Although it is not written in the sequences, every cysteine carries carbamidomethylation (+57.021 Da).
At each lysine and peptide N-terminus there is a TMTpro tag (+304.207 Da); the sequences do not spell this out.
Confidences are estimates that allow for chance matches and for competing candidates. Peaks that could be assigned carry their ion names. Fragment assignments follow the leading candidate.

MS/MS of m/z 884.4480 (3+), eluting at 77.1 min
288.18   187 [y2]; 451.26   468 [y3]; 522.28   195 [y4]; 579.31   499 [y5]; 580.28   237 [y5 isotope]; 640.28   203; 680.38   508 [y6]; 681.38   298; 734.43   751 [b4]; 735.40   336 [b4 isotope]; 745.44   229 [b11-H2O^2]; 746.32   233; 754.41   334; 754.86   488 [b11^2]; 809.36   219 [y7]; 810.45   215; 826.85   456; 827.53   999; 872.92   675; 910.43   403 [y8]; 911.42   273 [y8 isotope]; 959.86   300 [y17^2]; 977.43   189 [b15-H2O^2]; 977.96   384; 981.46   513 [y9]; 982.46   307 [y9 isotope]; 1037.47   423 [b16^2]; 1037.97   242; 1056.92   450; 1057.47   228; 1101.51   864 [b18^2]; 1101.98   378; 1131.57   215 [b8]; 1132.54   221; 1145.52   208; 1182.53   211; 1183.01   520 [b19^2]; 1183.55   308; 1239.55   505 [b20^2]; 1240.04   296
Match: LNTTPDGQFQTYATETGAYIR
P(correct): 0.99
Not ruled out: -
Calculated mass: 2650.3200 Da
Matched intensity: 58%
Neutral mass: 2650.322 Da

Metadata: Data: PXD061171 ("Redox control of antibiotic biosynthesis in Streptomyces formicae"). The sample material stems from Streptomyces formicae. Conditions of this sample: material: whole-cell biomass; medium: SFM agar; time: 5 days growth. Digestion: trypsin. Recorded with CID fragmentation (instrument: Orbitrap Eclipse). Expect fragment mass errors of up to 0.5 m/z.